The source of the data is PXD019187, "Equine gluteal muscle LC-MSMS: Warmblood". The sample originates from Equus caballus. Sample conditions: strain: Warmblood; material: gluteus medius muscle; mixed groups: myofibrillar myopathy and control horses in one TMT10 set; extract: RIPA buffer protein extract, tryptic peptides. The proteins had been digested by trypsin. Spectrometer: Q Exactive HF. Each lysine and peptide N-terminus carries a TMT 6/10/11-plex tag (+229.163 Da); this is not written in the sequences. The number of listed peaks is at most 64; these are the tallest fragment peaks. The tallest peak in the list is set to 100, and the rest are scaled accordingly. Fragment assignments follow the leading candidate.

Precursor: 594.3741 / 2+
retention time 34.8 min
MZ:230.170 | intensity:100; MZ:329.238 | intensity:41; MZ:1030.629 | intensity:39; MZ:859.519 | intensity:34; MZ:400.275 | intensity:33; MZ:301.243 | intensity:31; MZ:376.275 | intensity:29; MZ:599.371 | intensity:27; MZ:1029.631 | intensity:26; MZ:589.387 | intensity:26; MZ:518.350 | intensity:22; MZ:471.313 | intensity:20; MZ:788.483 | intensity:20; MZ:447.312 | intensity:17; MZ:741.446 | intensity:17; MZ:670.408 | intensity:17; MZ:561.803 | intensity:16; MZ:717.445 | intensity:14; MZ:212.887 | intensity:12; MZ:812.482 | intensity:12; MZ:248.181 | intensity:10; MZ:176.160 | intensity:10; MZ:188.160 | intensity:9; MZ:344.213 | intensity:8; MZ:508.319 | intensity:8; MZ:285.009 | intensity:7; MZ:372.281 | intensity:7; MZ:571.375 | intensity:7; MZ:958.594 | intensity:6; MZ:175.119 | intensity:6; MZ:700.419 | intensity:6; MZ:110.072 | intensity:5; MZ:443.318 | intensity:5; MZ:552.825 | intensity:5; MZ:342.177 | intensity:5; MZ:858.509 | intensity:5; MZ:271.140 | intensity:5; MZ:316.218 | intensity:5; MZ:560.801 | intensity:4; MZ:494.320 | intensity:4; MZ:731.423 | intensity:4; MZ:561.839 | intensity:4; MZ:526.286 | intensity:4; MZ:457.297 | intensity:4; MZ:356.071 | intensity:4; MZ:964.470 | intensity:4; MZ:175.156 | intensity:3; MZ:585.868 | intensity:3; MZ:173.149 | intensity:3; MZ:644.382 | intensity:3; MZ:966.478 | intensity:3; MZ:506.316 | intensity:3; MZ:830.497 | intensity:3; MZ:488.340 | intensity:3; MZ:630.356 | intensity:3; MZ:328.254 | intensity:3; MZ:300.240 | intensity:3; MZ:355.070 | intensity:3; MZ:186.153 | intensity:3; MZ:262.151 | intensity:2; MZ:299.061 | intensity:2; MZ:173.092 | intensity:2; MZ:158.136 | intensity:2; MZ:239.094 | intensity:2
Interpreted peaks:
| m/z | ion |
|---|---|
| 230.170 | intact tag |
| 271.140 | AAQ internal |
| 301.243 | a1+ |
| 329.238 | b1+ |
| 342.177 | AAQA internal |
| 372.281 | a2+ |
| 376.275 | y1+ |
| 400.275 | b2+ |
| 443.318 | a3+ |
| 447.312 | y2+ |
| 471.313 | b3+ |
| 518.350 | y3+ |
| 571.375 | y4-H2O+ |
| 585.868 | parent-NH3++ |
| 589.387 | y4+ |
| 599.371 | b4+ |
| 670.408 | b5+ |
| 700.419 | y5-NH3+ |
| 717.445 | y5+ |
| 741.446 | b6+ |
| 788.483 | y6+ |
| 812.482 | b7+ |
| 859.519 | y7+ |
Sequence: VAAQAAAK
Assignment confidence: secure
Modifications: only the fixed ones; Calculated monoisotopic mass: 1186.7440 Da; Precursor mass error: -8.7 ppm; Share of listed intensity explained: 66%; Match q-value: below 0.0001; From protein: Triadin (TRDN, A0A9L0SGU7); Species: Equus caballus; Residues the ladder does not order: none